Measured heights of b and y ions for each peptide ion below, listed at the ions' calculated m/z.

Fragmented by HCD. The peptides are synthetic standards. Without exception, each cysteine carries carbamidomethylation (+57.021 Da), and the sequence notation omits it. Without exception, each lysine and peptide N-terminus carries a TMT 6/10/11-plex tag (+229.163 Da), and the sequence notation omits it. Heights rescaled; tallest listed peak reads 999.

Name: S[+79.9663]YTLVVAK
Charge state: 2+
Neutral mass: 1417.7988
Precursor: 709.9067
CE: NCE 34
# mass/charge	int	assignment
376.28	919	y1
397.17	460	b1
447.31	959	y2
546.38	999	y3
645.45	659	y4
758.53	370	y5
774.36	70	b4
859.58	300	y6
873.43	170	b5
972.50	120	b6
1022.64	320	y7
1043.54	80	b7

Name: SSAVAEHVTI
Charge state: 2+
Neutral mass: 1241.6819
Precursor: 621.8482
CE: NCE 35
# mass/charge	int	assignment
233.15	30	y2
456.24	999	b7^2
469.28	20	y4
475.27	40	b3
505.78	150	b8^2
556.30	100	b9^2
574.34	130	b4
645.38	180	b5
774.42	799	b6
911.48	40	b7

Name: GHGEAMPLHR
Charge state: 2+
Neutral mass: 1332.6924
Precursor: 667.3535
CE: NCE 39
# mass/charge	int	assignment
175.12	999	y1
287.19	280	b1
341.18	230	b5^2
406.70	180	b6^2
424.25	160	b2
522.31	250	y4
610.31	260	b4
681.35	569	b5
724.39	200	y6
812.39	569	b6
910.46	310	y8
1022.53	320	b8
1159.59	230	b9

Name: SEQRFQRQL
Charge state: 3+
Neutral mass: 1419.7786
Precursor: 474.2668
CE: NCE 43
# mass/charge	int	assignment
132.10	377	y1
317.20	611	b1
365.71	677	b4^2
446.24	999	b2
488.28	155	y7^2
503.27	500	b6^2
544.32	211	y4
574.30	244	b3
581.32	255	b7^2
691.39	322	y5

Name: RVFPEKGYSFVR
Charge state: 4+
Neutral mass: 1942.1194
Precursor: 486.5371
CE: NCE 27
# mass/charge	int	assignment
175.12	450	y1
193.64	120	b1^2
316.71	110	b3^2
405.93	130	b6^3
424.93	60	b7^3
437.91	160	y9^3
479.29	200	b8^3
508.30	559	b9^3
543.32	290	y7^2
557.32	769	b10^3
590.34	839	b11^3
607.84	230	y8^2
656.37	999	y9^2
671.35	70	y5
728.37	130	y6
729.90	120	y10^2
761.94	90	b9^2
779.43	70	y11^2
835.48	210	b10^2

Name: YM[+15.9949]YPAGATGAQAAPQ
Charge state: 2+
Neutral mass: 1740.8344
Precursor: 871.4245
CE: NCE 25
# mass/charge	int	assignment
147.08	70	y1
244.13	999	y2
315.17	80	y3
540.27	10	b2
703.33	50	b3
928.44	20	b6
999.48	70	b7
1100.53	40	b8
1157.55	20	b9
1228.59	50	b10
1356.65	30	b11
1427.68	70	b12
1498.72	290	b13

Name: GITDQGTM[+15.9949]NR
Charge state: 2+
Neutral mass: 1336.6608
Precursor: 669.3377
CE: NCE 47
# mass/charge	int	assignment
175.12	561	y1
287.19	584	b1
289.16	225	y2
400.28	415	b2
501.32	247	b3
616.35	999	b4
722.33	22	y6
744.41	157	b5
801.43	168	b6
902.48	56	b7

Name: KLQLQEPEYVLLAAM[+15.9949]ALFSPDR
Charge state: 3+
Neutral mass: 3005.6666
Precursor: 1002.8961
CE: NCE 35
# mass/charge	int	assignment
175.12	230	y1
294.22	20	b1^2
350.76	30	b2^2
387.20	100	y3
414.79	290	b3^2
471.33	170	b4^2
474.23	150	y4
535.36	460	b5^2
587.43	100	b1
599.88	999	b6^2
621.30	150	y5
648.41	190	b7^2
700.51	70	b2
712.93	959	b8^2
734.38	120	y6
794.46	809	b9^2
805.42	160	y7
828.57	150	b3
844.00	719	b10^2
900.54	350	b11^2
941.65	120	b4
952.46	70	y8
957.08	90	b12^2
992.60	60	b13^2
1023.49	100	y9
1028.12	30	b14^2
1069.71	210	b5
1094.53	220	y10
1198.76	410	b6
1207.61	140	y11
1320.70	110	y12
1419.77	30	y13
1424.85	60	b8
1587.91	20	b9
1686.98	20	b10
1808.93	20	y16

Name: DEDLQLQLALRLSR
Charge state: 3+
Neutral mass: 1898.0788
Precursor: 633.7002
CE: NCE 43
# mass/charge	int	assignment
175.12	370	y1
262.15	60	y2
345.20	150	b1
375.24	110	y3
414.77	30	y7^2
474.24	120	b2
478.80	30	y8^2
531.34	20	y4
535.35	50	y9^2
589.27	999	b3
599.37	40	y10^2
644.42	20	y5
655.92	200	y11^2
702.35	300	b4
713.43	30	y12^2
715.46	30	y6
762.93	20	b11^2
777.95	70	y13^2
828.54	30	y7
830.41	310	b5
862.99	20	b13^2
943.49	60	b6
956.60	20	y8
1071.55	30	b7

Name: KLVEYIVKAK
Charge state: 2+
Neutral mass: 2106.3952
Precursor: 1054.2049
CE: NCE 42
# mass/charge	int	assignment
376.28	360	y1
447.31	310	y2
546.35	70	b5^2
587.43	999	b1
700.51	420	b2
799.58	340	b3
804.57	300	y3
831.05	60	b8^2
903.64	250	y4
928.62	579	b4
1016.72	70	y5
1091.69	460	b5
1179.79	120	y6
1204.77	270	b6
1303.84	160	b7
1308.83	80	y7
1407.90	60	y8